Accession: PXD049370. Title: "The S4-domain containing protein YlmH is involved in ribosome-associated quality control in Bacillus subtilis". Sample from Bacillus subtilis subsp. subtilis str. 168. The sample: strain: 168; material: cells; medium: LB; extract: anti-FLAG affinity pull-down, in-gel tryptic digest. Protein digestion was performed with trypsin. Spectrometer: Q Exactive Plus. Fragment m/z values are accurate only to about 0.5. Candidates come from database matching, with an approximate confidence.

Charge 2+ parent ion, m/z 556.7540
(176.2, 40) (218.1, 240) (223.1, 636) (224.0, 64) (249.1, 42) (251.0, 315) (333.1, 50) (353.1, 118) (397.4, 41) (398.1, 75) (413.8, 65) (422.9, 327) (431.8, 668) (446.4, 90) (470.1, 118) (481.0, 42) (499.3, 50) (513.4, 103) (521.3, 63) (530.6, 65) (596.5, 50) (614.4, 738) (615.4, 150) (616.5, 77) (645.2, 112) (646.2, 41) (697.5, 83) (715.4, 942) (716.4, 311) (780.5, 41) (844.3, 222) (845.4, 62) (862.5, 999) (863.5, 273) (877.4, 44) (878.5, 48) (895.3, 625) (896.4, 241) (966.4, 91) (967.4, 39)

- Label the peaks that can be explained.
  218.1: y2+ +AK, 333.1: y3+ +D, 470.1: y4+ +H, 614.4: y6+ +GS, 715.4: y7+ +T, 862.5: y8+ +F, 431.8: y8++, 513.4: y9++ +Y, 251.0: b2+ +SY, 398.1: b3+ +F, 499.3: b4+ +T, 780.5: b7+ +GSH, 895.3: b8+ +D, 966.4: b9+ +A, 697.5: y7-H2O+, 844.3: y8-H2O+, 422.9: y8-H2O++, 481.0: b4-H2O+, 877.4: b8-H2O+, 223.1: a2+, 615.4: y6+ isotope, 716.4: y7+ isotope, 863.5: y8+ isotope, 896.4: b8+ isotope, 967.4: b9+ isotope

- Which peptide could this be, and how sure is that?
  - SYFTGSHDAK, high